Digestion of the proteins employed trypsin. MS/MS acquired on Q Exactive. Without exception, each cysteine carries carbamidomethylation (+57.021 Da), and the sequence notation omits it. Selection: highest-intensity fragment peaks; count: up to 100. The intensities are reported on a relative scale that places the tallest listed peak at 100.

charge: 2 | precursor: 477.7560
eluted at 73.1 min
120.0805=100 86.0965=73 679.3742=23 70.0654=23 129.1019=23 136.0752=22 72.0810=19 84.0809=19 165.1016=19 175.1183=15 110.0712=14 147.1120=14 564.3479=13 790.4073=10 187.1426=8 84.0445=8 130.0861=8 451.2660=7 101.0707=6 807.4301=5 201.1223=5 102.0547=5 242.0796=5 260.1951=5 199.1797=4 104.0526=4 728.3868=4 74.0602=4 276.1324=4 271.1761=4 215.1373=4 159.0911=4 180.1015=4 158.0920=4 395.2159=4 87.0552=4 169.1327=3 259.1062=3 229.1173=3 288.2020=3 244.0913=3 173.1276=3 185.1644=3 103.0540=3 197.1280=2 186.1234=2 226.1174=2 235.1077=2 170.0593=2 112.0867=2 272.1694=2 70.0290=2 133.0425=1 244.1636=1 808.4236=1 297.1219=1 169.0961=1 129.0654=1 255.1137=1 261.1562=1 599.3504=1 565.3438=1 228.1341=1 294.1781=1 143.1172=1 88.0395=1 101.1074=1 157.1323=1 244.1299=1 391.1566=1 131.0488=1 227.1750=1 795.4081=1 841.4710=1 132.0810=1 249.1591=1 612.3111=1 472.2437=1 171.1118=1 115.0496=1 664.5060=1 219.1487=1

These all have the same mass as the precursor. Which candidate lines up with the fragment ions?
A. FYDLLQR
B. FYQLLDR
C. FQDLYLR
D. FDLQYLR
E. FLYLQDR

Final answer: C, FQDLYLR. The b and y ion matches total 2 for A, 2 for B, 8 for C, 4 for D and 3 for E.

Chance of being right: 0.99
Assigned peaks: 84.0445 is Imm-Q-NH3 | 86.0965 is Imm-L/I | 88.0395 is Imm-D | 101.0707 is Imm-Q | 112.0867 is Imm-R-NH3 | 120.0805 is Imm-F | 136.0752 is Imm-Y | 158.0920 is y1-NH3 | 175.1183 is y1 | 201.1223 is internal-DL-CO | 229.1173 is internal-DL | 244.0913 is internal-QD | 259.1062 is b2-NH3 | 271.1761 is y2-NH3 | 276.1324 is b2 | 288.2020 is y2 | 391.1566 is b3 | 395.2159 is y6-H2O(2+) | 451.2660 is y3 | 564.3479 is y4 | 679.3742 is y5 | 790.4073 is y6-NH3 | 807.4301 is y6